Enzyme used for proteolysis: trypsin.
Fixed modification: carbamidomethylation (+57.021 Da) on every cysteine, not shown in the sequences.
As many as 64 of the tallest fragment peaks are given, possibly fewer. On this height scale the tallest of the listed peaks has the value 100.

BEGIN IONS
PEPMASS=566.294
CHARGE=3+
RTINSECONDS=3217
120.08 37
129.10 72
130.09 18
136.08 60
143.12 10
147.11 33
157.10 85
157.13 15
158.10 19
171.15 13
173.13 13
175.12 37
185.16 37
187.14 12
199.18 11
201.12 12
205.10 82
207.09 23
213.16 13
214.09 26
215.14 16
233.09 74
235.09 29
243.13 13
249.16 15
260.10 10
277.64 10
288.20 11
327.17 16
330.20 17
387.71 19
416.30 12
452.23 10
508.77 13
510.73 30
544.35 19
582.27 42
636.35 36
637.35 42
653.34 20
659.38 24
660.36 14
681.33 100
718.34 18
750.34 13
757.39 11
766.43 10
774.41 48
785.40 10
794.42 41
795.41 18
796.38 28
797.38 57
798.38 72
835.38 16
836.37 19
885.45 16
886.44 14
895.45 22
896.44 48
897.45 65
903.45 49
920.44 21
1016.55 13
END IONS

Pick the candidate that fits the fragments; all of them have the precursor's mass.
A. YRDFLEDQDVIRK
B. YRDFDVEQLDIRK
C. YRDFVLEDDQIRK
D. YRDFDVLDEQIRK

Select C (YRDFVLEDDQIRK).

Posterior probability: 0.99
Annotated peaks:
m/z 120.08: imm(F)
m/z 129.10: y1-H2O
m/z 130.09: y1-NH3
m/z 136.08: imm(Y)
m/z 147.11: y1
m/z 330.20: y5++
m/z 387.71: y6++
m/z 416.30: y3
m/z 452.23: y7++
m/z 508.77: y8++
m/z 544.35: y4
m/z 582.27: b4
m/z 653.34: a5
m/z 659.38: y5
m/z 681.33: b5
m/z 757.39: y6-NH3
m/z 774.41: y6
m/z 794.42: b6
m/z 885.45: y7-H2O
m/z 886.44: y7-NH3
m/z 903.45: y7
m/z 1016.55: y8